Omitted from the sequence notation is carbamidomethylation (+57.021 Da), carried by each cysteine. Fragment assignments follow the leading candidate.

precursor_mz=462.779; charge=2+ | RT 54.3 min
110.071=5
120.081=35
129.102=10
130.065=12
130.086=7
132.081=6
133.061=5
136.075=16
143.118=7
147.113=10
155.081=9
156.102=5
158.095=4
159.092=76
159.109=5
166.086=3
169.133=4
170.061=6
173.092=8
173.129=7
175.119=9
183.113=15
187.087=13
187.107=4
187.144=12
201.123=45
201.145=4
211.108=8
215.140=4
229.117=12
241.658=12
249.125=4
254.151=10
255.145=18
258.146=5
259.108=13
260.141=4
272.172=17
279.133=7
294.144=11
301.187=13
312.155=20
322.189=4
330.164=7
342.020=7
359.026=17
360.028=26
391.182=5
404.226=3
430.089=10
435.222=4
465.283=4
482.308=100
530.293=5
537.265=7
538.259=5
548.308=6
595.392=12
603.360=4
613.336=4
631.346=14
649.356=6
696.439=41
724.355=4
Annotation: 158.095 is y1-NH3, 175.119 is y1, 201.123 is a2, 211.108 is b2-H2O, 229.117 is b2, 241.658 is y4 2+, 255.145 is y2-NH3, 272.172 is y2, 312.155 is b3-H2O, 330.164 is b3, 465.283 is y4-NH3, 482.308 is y4, 595.392 is y5, 696.439 is y6
Possible peptides:
1. EVTLPLPR [0.98]
Mods: none; Elemental formula: C42H73N11O12; Monoisotopic mass: 923.5440 Da; Matched intensity: 39%; Protein match: Collagen alpha-1(XII) chain (COL12A1, Q99715); Neutral mass: 923.543 Da

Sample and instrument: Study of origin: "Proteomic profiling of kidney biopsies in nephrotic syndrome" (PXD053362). Origin (species): Homo sapiens. Experimental condition: material: laser-microdissected kidney biopsy tissue (FFPE); clinical group: idiopathic nephrotic syndrome. Proteolytic enzyme: trypsin. Spectra were acquired by HCD fragmentation; the instrument was Orbitrap Exploris 480.